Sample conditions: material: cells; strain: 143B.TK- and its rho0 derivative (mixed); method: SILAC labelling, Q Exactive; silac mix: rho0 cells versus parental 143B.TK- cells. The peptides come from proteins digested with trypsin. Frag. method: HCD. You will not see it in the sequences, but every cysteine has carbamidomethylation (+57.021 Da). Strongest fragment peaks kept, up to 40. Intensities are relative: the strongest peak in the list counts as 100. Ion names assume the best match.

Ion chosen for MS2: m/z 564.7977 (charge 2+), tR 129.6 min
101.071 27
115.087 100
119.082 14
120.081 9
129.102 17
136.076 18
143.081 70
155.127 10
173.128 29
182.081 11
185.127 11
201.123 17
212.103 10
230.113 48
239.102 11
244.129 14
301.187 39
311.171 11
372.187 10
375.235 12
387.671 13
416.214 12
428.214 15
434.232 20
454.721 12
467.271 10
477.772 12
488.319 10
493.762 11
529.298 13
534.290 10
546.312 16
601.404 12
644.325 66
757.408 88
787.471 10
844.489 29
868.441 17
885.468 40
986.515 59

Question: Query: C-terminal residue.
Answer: Residue: lysine (K).

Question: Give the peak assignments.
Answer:
301.187	y3
416.214	y4
529.298	y5
644.325	y6
757.408	y7
885.468	y8
986.515	y9
493.762	y9^2+
143.081	b1
244.129	b2
372.187	b3
129.102	y1-18
868.441	y8-17
434.232	y8-18^2+
115.087	a1
212.103	int(TQ-18)
230.113	int(TQ)
101.071	immonium Q

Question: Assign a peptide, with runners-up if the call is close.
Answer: (carb)-VTQLDLDGPK, confident, 99%

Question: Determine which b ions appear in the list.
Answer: b1, b2 and b3.

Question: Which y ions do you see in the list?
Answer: y3, y4, y5, y6, y7, y8 and y9.